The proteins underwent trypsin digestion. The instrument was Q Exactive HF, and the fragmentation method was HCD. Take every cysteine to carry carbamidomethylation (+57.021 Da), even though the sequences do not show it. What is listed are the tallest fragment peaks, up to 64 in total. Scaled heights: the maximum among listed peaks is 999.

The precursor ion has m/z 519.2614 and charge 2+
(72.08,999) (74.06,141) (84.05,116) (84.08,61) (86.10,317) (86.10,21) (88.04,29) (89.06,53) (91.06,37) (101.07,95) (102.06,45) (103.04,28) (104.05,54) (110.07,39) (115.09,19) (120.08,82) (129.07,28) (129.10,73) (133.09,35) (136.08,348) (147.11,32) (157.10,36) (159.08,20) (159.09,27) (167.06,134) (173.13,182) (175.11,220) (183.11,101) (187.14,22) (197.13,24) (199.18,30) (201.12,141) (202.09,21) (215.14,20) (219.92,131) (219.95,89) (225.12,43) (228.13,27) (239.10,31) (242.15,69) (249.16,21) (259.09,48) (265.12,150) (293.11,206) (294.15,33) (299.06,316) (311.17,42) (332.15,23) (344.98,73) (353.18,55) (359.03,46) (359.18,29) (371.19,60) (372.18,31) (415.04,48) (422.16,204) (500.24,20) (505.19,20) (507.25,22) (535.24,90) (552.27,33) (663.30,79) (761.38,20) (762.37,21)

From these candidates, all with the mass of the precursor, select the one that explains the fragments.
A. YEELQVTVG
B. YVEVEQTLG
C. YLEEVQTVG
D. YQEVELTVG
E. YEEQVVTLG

Best fit: A

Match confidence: 0.98
Peak labels:
- 72.08: imm V
- 74.06: imm T
- 84.05: imm E-H2O
- 86.10: imm L/I
- 101.07: imm Q
- 102.06: imm E
- 136.08: imm Y
- 157.10: y2-H2O+
- 173.13: int VT-CO
- 175.11: y2+
- 183.11: int VT-H2O
- 201.12: int VT
- 228.13: int QV
- 242.15: int LQ
- 259.09: int EE
- 265.12: a2+
- 293.11: b2+
- 353.18: int ELQ-H2O
- 371.19: int ELQ
- 372.18: int EEL
- 422.16: b3+
- 500.24: int EELQ
- 507.25: a4+
- 535.24: b4+
- 663.30: b5+
- 762.37: b6+